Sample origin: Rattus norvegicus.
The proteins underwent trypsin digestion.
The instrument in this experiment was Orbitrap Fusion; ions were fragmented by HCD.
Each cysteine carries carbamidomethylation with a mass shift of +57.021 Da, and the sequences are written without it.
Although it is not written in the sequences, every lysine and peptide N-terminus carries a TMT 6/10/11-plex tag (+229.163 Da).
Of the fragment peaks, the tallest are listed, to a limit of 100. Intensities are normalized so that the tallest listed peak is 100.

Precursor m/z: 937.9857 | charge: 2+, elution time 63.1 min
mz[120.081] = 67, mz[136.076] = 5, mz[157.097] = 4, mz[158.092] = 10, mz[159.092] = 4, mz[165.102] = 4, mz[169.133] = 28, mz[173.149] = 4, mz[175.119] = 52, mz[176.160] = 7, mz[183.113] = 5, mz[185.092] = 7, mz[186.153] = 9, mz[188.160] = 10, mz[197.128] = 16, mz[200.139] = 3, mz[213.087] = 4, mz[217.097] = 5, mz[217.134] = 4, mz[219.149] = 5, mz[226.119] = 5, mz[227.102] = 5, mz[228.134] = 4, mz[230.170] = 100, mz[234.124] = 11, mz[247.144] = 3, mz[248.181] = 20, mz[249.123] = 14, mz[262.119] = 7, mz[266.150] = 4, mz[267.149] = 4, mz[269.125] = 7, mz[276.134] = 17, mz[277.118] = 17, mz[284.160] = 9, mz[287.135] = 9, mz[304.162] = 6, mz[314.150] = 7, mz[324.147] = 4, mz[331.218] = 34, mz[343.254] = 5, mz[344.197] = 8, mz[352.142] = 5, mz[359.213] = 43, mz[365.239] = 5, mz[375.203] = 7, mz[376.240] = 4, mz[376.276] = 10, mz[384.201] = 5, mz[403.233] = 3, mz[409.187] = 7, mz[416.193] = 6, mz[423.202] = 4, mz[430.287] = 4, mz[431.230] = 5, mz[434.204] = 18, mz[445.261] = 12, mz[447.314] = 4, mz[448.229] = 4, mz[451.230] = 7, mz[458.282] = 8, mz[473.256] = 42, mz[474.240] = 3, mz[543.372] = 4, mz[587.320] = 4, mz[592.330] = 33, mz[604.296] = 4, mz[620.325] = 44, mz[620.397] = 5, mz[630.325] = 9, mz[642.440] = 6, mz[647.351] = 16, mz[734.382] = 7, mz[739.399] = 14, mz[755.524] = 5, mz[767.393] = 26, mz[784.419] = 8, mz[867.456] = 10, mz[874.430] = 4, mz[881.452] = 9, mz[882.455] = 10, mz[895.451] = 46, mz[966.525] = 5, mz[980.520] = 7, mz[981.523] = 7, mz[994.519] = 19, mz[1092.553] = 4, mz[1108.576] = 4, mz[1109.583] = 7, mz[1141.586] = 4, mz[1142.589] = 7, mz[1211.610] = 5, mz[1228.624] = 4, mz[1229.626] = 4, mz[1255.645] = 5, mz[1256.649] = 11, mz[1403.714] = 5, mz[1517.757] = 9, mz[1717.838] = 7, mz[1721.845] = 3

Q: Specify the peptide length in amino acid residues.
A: 13 residues in total.

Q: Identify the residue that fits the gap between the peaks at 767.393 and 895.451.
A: Difference 128.058, in line with glutamine (Q) (residue mass 128.059).

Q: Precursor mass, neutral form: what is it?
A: The m/z less the proton mass (1.00728), all multiplied by 2, is 1873.957 Da.

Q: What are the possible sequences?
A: ENFFQVFSPVFER - secure

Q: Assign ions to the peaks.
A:
  120.08 imm. F
  157.10 internal SP-CO
  158.09 y1-NH3
  169.13 internal PV-CO
  175.12 y1
  185.09 internal SP
  197.13 internal PV
  200.14 internal QV-CO
  219.15 internal VF-CO
  228.13 internal QV
  230.17 intact tag
  234.12 internal NF-CO
  247.14 internal VF
  249.12 internal FE-CO
  262.12 internal NF
  266.15 internal SPV-H2O
  276.13 internal FQ
  277.12 internal FE
  284.16 internal SPV
  287.14 y2-NH3
  304.16 y2
  331.22 a1
  344.20 internal PVF
  359.21 b1
  375.20 internal FQV
  409.19 internal NFF
  423.20 internal FFQ
  431.23 internal VFSP
  434.20 y3-NH3
  445.26 a2
  451.23 y3
  473.26 b2
  592.33 a3
  620.33 b3
  630.33 y5-NH3
  647.35 y5
  734.38 y6
  739.40 a4
  767.39 b4
  867.46 a5
  881.45 y7
  895.45 b5
  966.53 a6
  980.52 y8
  981.52 y8 isotope
  994.52 b6
  1108.58 y9
  1141.59 b7
  1228.62 b8
  1229.63 b8 isotope
  1255.65 y10

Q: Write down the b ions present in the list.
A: b1, b2, b3, b4, b5, b6, b7 and b8.